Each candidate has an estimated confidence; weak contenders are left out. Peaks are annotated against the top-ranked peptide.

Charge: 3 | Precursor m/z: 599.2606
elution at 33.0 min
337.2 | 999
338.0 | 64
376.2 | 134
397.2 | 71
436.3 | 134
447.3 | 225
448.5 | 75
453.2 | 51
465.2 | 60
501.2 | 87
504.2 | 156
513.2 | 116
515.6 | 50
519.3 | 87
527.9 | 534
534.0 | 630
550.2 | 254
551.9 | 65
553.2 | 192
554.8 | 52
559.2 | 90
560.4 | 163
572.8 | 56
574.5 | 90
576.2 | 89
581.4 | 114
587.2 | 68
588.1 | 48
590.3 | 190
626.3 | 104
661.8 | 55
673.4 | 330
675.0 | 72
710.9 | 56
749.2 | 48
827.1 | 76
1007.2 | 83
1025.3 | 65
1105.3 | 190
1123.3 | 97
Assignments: -
Possible peptides: unassigned
Neutral mass: 1794.760 Da

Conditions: organism=Homo sapiens. Conditions of this sample: strain: HEK293T; material: cells; extract: phosphopeptide enrichment (Fe-NTA); fraction: 1. enzyme=trypsin. Setup: Orbitrap Fusion Lumos, CID. The fragment scans are low resolution (about ±0.5 m/z).